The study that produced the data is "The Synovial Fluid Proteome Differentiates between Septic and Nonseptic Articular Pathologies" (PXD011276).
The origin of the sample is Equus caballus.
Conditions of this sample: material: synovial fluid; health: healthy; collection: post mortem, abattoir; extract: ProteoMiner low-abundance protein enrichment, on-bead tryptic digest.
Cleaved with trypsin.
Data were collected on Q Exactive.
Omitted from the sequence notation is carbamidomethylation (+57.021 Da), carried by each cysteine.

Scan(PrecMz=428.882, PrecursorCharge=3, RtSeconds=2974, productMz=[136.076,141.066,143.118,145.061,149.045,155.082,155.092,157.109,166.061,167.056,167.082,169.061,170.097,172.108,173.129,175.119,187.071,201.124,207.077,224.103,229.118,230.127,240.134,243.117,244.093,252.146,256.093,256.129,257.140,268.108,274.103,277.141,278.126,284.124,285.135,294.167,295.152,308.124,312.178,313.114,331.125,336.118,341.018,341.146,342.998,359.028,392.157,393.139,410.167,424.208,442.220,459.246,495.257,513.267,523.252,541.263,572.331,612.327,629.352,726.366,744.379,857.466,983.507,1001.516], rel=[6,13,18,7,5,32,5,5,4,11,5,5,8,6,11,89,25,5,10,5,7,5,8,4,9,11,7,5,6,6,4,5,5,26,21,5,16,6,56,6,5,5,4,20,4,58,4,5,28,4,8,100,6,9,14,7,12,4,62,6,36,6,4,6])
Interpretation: PGEGSLDGLFHR [99%]
Modified residues: none
Molecular formula: C56H85N17O18
Calculated mass: 1283.6258 Da
Intensity explained: 74%
Bonds covered: 10 of 11
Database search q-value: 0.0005
Neutral mass: 1283.624 Da
Peptide ends: one end was not made by the enzyme
Peaks accounted for:
175.12 → y1
312.18 → y2
459.25 → y3
230.13 → y3^2
572.33 → y4
629.35 → y5
744.38 → y6
857.47 → y7
1001.52 → y9
155.08 → b2
284.12 → b3
341.15 → b4
541.26 → b6
157.11 → y1-18
294.17 → y2-18
295.15 → y2-17
442.22 → y3-17
612.33 → y5-17
726.37 → y6-18
983.51 → y9-18
410.17 → b5-18
523.25 → b6-18
256.13 → a3
513.27 → a6
145.06 → int(GS)
169.06 → int(GE-18)
173.13 → int(SL-28)
187.07 → int(GE)
201.12 → int(SL)
229.12 → int(LD)
244.09 → int(GEG)
256.09 → int(EGS-18)
257.14 → int(FH-28)
274.10 → int(EGS)
285.14 → int(FH)
331.13 → int(GEGS)